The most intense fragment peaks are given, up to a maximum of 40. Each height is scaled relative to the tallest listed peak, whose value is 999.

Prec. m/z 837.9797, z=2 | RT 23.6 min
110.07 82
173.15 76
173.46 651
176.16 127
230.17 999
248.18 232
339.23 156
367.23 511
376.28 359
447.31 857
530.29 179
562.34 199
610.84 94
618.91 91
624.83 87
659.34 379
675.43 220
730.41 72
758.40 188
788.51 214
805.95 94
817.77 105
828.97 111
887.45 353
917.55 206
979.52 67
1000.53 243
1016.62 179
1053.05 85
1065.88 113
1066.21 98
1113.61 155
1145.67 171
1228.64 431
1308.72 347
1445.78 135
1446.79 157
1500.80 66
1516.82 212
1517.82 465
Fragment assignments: [(110.07, "imm(H)"), (230.17, "whole tag"), (339.23, "a1"), (367.23, "b1"), (376.28, "y1"), (447.31, "y2"), (530.29, "b2"), (562.34, "y3"), (659.34, "b3"), (675.43, "y4"), (730.41, "a4"), (758.40, "b4"), (788.51, "y5"), (828.97, "prec-H2O^2"), (887.45, "b5"), (917.55, "y6"), (1000.53, "b6"), (1016.62, "y7"), (1113.61, "b7"), (1145.67, "y8"), (1228.64, "b8"), (1308.72, "y9")]
Candidate: [TMT6plex]-HYEVEILDAK[TMT6plex] (0.99)
Modified residues: a TMT 6/10/11-plex tag on the N-terminus and a TMT 6/10/11-plex tag on K10
Bonds covered: 9 of 9
Taxon: Homo sapiens
Neutral mass: 1673.945 Da
Residues whose order the peaks leave open: none

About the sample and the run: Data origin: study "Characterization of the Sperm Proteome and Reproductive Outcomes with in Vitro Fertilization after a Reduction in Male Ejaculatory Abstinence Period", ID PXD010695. The material is from Homo sapiens. Proteins were cut into peptides with trypsin. The mass spectrometer used was Orbitrap Fusion, with HCD as the fragmentation method.